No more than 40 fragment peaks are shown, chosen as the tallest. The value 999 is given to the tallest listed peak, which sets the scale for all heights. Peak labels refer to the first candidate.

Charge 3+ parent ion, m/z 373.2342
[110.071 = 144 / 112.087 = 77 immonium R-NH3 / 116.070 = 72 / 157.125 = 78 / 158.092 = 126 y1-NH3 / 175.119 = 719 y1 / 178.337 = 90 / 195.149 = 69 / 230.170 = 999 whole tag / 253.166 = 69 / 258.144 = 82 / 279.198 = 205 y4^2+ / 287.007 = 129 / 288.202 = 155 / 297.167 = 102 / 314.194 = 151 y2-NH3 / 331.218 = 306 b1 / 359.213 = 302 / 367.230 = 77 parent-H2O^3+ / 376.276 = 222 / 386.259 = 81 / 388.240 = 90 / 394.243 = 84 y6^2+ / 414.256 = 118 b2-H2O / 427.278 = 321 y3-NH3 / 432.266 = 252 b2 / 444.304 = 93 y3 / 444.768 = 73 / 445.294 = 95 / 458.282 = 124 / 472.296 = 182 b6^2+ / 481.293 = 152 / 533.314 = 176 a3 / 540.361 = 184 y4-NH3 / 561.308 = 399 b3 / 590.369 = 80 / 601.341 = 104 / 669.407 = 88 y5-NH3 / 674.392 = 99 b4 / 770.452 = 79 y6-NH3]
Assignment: [TMT6plex]-TTELIRR
ID confidence: confident, 99%
PTMs: a TMT 6/10/11-plex tag on the N-terminus
Calculated monoisotopic mass: 1116.6818 Da
Intensity explained: 67%
Bond coverage: 5 of 6
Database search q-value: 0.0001
Source protein: Transcription factor A, mitochondrial (TFAM, Q00059)
Protein positions: 77-83
Taxon: Homo sapiens
Stretches of unproven order: I5-R6

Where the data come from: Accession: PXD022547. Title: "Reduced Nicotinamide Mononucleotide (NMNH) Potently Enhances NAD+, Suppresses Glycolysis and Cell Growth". Sample organism: Homo sapiens. Sample details: material: cultured cells. Digestion: trypsin. Acquisition details: instrument Orbitrap Fusion Lumos, fragmentation HCD.